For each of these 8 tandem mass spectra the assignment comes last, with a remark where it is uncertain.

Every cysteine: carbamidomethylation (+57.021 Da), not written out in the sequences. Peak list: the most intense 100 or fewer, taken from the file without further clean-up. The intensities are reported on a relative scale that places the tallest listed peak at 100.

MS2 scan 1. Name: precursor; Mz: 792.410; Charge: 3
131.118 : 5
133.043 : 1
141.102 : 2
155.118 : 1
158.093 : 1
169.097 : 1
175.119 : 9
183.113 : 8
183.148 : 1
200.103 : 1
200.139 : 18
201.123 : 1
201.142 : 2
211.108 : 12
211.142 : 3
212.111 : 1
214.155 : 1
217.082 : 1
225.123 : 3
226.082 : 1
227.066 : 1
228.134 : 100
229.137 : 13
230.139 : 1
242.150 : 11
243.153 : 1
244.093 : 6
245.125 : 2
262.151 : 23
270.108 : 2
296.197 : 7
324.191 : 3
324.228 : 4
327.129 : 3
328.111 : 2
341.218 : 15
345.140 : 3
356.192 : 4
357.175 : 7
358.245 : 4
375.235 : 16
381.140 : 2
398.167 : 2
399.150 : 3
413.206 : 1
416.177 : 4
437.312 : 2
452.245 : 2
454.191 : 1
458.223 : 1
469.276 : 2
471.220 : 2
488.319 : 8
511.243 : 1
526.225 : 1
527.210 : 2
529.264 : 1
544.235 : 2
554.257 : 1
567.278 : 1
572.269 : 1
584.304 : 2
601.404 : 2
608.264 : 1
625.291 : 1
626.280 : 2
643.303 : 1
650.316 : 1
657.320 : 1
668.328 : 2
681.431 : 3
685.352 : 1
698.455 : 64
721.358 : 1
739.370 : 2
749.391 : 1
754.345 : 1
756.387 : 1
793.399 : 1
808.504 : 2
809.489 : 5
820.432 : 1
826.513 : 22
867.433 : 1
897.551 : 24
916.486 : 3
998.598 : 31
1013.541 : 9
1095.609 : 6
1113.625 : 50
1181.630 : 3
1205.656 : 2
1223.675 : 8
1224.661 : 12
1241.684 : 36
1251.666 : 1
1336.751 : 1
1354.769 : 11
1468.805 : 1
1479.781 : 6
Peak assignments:
133.043 Imm-C(cam)
158.093 y1-NH3
175.119 y1
214.155 a3
242.150 b3
243.153 b3 isotope
749.391 b7
820.432 b8
916.486 y8
1013.541 y9
1181.630 y11
Suggested sequence: VAAHLQEATCLPAPPAISEPFR
Match probability: 90%

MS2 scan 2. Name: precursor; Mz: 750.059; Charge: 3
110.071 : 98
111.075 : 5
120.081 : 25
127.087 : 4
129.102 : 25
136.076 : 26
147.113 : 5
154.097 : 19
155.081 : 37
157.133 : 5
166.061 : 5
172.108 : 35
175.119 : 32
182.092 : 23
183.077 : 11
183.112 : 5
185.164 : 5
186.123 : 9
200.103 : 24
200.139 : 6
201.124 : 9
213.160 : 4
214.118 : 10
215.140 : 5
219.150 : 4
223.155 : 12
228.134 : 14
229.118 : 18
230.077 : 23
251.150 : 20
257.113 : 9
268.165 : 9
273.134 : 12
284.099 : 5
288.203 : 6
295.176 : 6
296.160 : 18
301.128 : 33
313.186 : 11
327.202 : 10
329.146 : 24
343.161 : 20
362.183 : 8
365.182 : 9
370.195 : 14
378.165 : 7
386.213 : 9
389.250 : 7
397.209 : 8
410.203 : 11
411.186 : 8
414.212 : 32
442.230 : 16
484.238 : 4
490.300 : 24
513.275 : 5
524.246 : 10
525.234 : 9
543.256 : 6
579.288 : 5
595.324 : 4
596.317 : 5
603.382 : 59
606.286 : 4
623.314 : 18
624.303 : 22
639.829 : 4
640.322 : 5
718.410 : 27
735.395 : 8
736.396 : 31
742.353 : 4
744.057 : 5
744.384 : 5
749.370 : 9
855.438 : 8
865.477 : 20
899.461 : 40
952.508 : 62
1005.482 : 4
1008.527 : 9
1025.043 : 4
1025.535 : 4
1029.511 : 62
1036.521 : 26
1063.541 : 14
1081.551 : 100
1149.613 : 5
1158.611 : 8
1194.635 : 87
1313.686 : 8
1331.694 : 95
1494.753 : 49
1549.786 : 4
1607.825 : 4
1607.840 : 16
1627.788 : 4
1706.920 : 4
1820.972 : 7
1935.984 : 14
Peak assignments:
110.071 Imm-H
111.075 Imm-H isotope
120.081 Imm-F
136.076 Imm-Y
172.108 a2
175.119 y1
182.092 b2-H2O
183.077 b2-NH3
185.164 internal VI-CO
186.123 y3-H2O++
200.103 b2
201.124 internal LD-CO
213.160 internal VI
214.118 internal NV
215.140 internal IT
223.155 internal HL-CO
229.118 internal LD
230.077 internal DN
251.150 internal HL
273.134 internal YH-CO
288.203 y2
295.176 b3-H2O
296.160 b3-NH3
301.128 internal YH
313.186 b3
327.202 internal NVI
329.146 internal DNV
343.161 internal LDN
389.250 y3
410.203 b4-H2O
411.186 b4-NH3
414.212 internal IYH
442.230 internal LDNV
490.300 y4
524.246 b5-H2O
525.234 b5-NH3
543.256 internal YHLE
603.382 y5
623.314 b6-H2O
624.303 b6-NH3
639.829 b11-H2O++
640.322 b11-NH3++
718.410 y6
736.396 b7-H2O
744.057 precursor-H2O+++
865.477 y7
899.461 b8-H2O
952.508 y8
1025.043 y17++
1036.521 b9-H2O
1063.541 y9-H2O
1081.551 y9
1149.613 b10-H2O
1194.635 y10
1313.686 y11-H2O
1331.694 y11
1494.753 y12
1607.840 y13
1627.788 b14-H2O
1706.920 y14
1935.984 y16
Suggested sequence: QALDNVIYHLESFDITTIR
Match probability: 99%

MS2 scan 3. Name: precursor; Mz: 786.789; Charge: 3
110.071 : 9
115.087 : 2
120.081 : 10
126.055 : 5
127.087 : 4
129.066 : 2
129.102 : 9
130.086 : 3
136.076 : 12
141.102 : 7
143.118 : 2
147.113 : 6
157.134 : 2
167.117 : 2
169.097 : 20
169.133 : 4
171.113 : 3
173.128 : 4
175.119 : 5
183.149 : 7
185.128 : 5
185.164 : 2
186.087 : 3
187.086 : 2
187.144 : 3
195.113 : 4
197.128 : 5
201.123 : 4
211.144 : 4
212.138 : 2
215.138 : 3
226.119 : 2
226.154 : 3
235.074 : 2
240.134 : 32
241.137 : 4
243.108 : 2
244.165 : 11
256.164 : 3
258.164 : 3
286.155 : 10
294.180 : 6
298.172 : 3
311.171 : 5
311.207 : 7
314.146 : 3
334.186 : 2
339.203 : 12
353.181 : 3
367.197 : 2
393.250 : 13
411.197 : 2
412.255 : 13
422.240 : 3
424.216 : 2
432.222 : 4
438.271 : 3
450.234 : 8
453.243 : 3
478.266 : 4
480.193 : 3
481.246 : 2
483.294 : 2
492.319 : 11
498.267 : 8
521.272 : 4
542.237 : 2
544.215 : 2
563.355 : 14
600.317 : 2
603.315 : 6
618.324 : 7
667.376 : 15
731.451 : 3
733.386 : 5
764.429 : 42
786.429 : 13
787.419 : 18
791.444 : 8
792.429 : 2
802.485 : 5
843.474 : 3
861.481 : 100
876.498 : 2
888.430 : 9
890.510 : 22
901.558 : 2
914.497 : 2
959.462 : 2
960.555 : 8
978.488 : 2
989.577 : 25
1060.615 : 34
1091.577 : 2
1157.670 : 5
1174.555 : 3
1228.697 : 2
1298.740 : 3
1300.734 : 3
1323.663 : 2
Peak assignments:
129.066 internal AG
129.102 y1-H2O
130.086 y1-NH3
141.102 internal AP-CO
143.118 internal VA-CO
147.113 y1
157.134 a2
167.117 b2-H2O
169.097 internal AP
169.133 internal PV-CO
171.113 internal VA
185.128 b2
186.087 internal GQ
195.113 internal PP
197.128 internal PV
226.119 internal QP
226.154 y2-H2O
240.134 internal APA
241.137 internal APA isotope
243.108 internal GGQ
244.165 y2
256.164 b3
294.180 internal PPV
311.171 internal APAA
314.146 internal AGGQ
339.203 internal VAPA
353.181 internal PPSA
393.250 internal PPVV
412.255 y4
422.240 y9-H2O++
424.216 internal PSAPA
438.271 internal PAAVV
450.234 internal PPPSA
483.294 y5
492.319 internal PPVVV
498.267 b6
521.272 internal PPSAPA
563.355 internal PPVVVA
667.376 y7
764.429 y8
791.444 b9
843.474 y9-H2O
861.481 y9
890.510 b10
960.555 y10
989.577 b11
1060.615 b12
1157.670 b13
1228.697 b14
1298.740 y14
Suggested sequence: LAAGGQPPVVVAPAAVVPPPSAPAPK
Match probability: 99%

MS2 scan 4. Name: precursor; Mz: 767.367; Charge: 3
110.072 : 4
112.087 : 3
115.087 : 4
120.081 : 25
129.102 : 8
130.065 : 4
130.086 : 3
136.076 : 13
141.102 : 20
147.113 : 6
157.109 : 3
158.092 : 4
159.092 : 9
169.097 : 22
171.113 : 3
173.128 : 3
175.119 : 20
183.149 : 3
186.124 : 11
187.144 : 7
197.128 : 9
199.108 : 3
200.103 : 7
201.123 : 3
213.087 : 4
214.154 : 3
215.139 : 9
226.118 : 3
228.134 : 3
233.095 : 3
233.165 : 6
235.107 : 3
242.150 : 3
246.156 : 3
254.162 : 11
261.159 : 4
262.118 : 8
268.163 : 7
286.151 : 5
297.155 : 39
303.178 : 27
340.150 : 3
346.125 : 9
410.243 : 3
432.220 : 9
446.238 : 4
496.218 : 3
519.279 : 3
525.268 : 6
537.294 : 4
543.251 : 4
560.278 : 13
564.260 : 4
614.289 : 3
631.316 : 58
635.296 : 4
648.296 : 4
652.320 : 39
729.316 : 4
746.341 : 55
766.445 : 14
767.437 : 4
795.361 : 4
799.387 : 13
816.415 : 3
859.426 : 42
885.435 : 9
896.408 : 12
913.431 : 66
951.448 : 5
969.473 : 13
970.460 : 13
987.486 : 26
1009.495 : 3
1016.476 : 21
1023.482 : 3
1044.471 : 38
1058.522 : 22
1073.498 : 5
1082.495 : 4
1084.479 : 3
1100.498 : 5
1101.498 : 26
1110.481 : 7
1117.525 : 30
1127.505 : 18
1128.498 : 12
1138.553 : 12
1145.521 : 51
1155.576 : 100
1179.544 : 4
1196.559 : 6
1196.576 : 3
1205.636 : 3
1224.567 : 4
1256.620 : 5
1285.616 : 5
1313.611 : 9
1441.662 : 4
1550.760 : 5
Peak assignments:
112.087 Imm-R-NH3
120.081 Imm-F
141.102 internal PA-CO
157.109 y1-H2O
158.092 y1-NH3
159.092 Imm-W
169.097 internal PA
171.113 internal TP-CO
175.119 y1
199.108 internal TP
200.103 internal AQ
214.154 internal QL-CO
233.095 internal MT
242.150 internal QL
254.162 b2
262.118 internal FN
286.151 y2-NH3
297.155 internal PAQ
303.178 y2
410.243 internal PAQL
432.220 y3
496.218 internal PPWD
519.279 b4-H2O
525.268 internal PAQLD
537.294 b4
543.251 y4-NH3
560.278 y4
564.260 b9-H2O++
614.289 y5-NH3
631.316 y5
635.296 b5-NH3
652.320 b5
729.316 y6-NH3
746.341 y6
799.387 b6
859.426 y7
885.435 a7
896.408 b7-NH3
913.431 b7
969.473 y8-H2O
970.460 y8-NH3
987.486 y8
1016.476 a8
1044.471 b8
1058.522 y9
1117.525 a9
1127.505 b9-H2O
1138.553 y10-NH3
1145.521 b9
1155.576 y10
1224.567 b10-H2O
1256.620 y11
1285.616 a11
1313.611 b11
1441.662 b12
Suggested sequence: RPPWDFNMTPAQLDAQEQR
Match probability: 99%

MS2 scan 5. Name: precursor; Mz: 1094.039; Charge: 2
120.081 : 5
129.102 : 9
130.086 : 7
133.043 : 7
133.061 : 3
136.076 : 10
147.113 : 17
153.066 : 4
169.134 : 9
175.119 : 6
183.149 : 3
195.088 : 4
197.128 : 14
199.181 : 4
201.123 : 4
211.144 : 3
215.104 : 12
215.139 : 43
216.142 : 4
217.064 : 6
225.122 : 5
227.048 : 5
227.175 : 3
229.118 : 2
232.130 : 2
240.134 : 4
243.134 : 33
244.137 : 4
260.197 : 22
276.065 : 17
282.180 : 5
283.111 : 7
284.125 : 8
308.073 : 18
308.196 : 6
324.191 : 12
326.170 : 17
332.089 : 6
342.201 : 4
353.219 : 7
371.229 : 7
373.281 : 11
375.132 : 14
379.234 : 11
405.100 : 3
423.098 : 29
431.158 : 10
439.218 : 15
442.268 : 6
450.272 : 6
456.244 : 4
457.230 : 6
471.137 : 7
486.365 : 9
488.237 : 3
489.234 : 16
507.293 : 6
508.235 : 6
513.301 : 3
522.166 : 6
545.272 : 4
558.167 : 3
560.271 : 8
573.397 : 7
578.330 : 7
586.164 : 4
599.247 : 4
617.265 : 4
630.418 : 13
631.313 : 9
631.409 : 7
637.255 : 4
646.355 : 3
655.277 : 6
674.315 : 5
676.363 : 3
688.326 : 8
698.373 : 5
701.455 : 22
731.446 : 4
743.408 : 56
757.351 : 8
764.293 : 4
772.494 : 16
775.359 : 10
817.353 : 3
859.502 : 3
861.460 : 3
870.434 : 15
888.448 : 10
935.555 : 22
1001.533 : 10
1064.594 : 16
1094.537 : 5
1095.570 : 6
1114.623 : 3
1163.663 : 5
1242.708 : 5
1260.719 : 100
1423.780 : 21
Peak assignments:
129.102 y1-H2O
130.086 y1-NH3
133.043 Imm-C(cam)
136.076 Imm-Y
147.113 y1
169.134 internal PV-CO
197.128 internal PV
199.181 internal LI-CO
201.123 internal SL
215.104 internal VD
215.139 a2
216.142 a2 isotope
225.122 b2-H2O
227.175 internal LI
229.118 internal VE
243.134 b2
244.137 b2 isotope
260.197 y2
276.065 internal DC
308.073 internal CM(ox)
324.191 b3-H2O
326.170 internal PVE
342.201 b3
371.229 internal GSLI
373.281 y3
375.132 internal VDC
423.098 internal DCM(ox)
439.218 b4-H2O
457.230 b4
471.137 internal CM(ox)Y
486.365 y4
489.234 internal YPVE
522.166 internal VDCM(ox)
560.271 internal PVEYA
573.397 y5
586.164 internal DCM(ox)Y
599.247 b5-H2O
617.265 b5
630.418 y6
631.313 internal PVEYAA
701.455 y7
764.293 b6
772.494 y8
935.555 y9
1064.594 y10
1163.663 y11
1242.708 y12-H2O
1260.719 y12
1423.780 y13
Suggested sequence: EIVDCM(ox)YPVEYAAGSLIIK
Match probability: 99%

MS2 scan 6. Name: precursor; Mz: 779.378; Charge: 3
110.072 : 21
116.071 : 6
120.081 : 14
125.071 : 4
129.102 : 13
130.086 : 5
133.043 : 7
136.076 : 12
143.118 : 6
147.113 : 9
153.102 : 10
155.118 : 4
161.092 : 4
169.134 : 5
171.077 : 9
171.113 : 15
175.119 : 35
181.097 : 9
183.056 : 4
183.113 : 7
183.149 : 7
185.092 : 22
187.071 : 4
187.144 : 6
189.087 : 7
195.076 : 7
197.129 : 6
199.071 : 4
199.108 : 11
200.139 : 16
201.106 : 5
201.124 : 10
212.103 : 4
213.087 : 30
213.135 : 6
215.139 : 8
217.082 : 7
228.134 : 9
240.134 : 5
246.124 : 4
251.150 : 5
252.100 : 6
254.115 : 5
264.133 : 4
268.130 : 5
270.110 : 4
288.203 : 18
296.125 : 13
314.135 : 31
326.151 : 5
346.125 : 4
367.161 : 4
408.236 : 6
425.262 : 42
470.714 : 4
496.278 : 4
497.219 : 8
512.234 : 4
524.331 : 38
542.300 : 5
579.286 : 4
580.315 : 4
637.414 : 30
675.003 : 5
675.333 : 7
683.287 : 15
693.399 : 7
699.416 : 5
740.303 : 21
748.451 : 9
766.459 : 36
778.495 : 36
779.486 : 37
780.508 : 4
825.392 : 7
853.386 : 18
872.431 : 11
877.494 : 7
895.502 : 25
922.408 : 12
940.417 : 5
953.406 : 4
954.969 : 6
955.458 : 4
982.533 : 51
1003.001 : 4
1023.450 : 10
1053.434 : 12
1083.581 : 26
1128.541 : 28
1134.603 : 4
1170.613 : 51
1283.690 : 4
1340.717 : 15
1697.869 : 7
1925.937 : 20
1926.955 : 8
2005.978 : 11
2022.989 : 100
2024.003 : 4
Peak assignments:
110.072 Imm-H
143.118 internal GL-CO
161.092 internal ST-CO
171.077 internal ST-H2O
171.113 internal GL
175.119 y1
181.097 internal PT-H2O
183.113 internal LS-H2O
185.092 a2
187.071 internal GE
189.087 internal ST
195.076 b2-H2O
199.071 internal SE-H2O
199.108 internal PT
201.124 internal LS
213.087 b2
213.135 y3++
217.082 internal SE
251.150 internal HL
288.203 y2
296.125 b3-H2O
314.135 b3
326.151 internal PPM
346.125 internal SEE
408.236 y3-NH3
425.262 y3
497.219 internal PPMGN
524.331 y4
637.414 y5
675.003 y19+++
675.333 y19+++ isotope
748.451 y6-H2O
766.459 y6
877.494 y7-H2O
895.502 y7
954.969 y18-NH3++
982.533 y8
1003.001 y19-H2O++
1053.434 b11
1083.581 y9
1170.613 y10
1283.690 y11
1340.717 y12
1925.937 y18
1926.955 y18 isotope
2005.978 y19-NH3
2022.989 y19
2024.003 y19 isotope
Suggested sequence: DPTPPMGNGEGLSTSEELVHLR
Match probability: 99%

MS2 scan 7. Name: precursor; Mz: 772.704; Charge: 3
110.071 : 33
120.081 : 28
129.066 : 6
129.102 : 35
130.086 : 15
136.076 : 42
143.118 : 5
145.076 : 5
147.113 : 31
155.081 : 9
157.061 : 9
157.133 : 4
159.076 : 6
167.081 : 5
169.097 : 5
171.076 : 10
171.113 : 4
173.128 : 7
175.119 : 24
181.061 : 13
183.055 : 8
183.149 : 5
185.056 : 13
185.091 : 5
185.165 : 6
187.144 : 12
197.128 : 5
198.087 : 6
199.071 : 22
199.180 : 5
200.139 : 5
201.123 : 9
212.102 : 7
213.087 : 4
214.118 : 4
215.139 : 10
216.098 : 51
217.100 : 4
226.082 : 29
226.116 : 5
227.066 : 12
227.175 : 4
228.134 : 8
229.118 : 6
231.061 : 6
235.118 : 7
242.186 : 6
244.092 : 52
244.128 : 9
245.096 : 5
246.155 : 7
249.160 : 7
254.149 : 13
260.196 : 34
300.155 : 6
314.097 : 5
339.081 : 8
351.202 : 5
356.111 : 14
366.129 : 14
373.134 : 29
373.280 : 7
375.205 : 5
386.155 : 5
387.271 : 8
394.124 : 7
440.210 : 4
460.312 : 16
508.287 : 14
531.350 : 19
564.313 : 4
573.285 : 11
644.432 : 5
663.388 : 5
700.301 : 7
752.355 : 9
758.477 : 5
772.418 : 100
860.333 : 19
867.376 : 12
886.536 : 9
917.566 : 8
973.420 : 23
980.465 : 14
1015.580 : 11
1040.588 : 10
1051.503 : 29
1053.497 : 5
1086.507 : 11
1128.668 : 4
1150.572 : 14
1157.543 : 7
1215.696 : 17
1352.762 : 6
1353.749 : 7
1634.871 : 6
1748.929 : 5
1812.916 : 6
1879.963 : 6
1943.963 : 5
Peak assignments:
110.071 Imm-H
129.102 y1-H2O
130.086 y1-NH3
147.113 y1
187.144 y3++
216.098 a2
217.100 a2 isotope
226.082 b2-H2O
227.066 b2-NH3
242.186 y2-H2O
244.092 b2
245.096 b2 isotope
260.196 y2
356.111 b3-NH3
373.134 b3
373.280 y3
460.312 y4
508.287 y9++
531.350 y5
644.432 y6
758.477 y7
886.536 y8
1015.580 y9
1128.668 y10
1215.696 y11
1352.762 y12
1748.929 y16-CH4SO
1812.916 y16
1879.963 y17-CH4SO
1943.963 y17
Suggested sequence: NEEMNAM(ox)QHSLEQNIASILK
Match probability: 80%
Lower-ranked matches: NEEM(ox)NAMQHSLEQNIASILK (15%)
Positional isomers that this scan does not fully resolve.

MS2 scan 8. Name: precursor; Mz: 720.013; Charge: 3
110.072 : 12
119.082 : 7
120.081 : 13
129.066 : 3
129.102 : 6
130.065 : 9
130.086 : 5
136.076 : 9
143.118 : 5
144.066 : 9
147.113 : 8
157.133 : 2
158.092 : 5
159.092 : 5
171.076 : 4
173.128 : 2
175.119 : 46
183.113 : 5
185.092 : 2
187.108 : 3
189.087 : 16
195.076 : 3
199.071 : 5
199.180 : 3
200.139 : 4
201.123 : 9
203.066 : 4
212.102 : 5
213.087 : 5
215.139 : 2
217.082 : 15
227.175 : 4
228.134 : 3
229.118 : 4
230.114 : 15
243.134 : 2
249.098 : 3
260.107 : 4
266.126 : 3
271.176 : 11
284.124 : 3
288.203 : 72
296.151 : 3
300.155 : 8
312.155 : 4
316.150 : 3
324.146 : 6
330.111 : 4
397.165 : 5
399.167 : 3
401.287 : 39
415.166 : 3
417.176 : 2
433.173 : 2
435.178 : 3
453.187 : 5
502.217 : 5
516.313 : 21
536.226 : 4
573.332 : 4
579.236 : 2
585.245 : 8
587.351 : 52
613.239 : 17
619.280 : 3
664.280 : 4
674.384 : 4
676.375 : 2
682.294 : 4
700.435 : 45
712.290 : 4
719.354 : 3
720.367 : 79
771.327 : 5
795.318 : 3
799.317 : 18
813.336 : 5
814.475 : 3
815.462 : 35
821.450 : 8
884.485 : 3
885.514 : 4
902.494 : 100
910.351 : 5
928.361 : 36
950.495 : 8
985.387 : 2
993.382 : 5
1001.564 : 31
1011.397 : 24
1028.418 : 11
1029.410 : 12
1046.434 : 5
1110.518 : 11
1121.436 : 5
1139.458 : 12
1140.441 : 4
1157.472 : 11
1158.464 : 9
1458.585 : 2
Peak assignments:
110.072 Imm-H
158.092 y1-NH3
159.092 Imm-W
175.119 y1
187.108 internal VS
189.087 a2
199.071 b2-H2O
199.180 internal II-CO
200.139 internal QV-CO
201.123 internal DI-CO
203.066 internal SD
212.102 internal TQ-H2O
217.082 b2
227.175 internal II
228.134 internal QV
229.118 internal DI
230.114 internal TQ
260.107 internal MQ
266.126 internal QH
271.176 y2-NH3
288.203 y2
296.151 internal HW-CO
300.155 internal DIA
316.150 internal SDI
324.146 internal HW
330.111 b3-H2O
397.165 internal MQH
399.167 internal WET-H2O
401.287 y3
417.176 internal WET
435.178 internal HWE-H2O
453.187 internal HWE
516.313 y4
579.236 b9++
585.245 a5
587.351 y5
613.239 b5
700.435 y6
771.327 a6
799.317 b6
815.462 y7
884.485 y8-H2O
902.494 y8
910.351 b7-H2O
928.361 b7
1001.564 y9
1011.397 b8-H2O
1029.410 b8
1139.458 b9-H2O
1140.441 b9-NH3
1157.472 b9
1458.585 b12
Suggested sequence: DTMQHWETQVSDIADIIR
Match probability: 99%

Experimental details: Species listed for the study: Spodoptera frugiperda and Trichoplusia ni. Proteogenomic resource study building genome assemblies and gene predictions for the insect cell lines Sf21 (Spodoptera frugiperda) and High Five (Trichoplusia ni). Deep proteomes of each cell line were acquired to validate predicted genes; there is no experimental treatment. enzyme=trypsin. Fragment m/z values are singly charged equivalents where a charge could be assigned, and as recorded otherwise.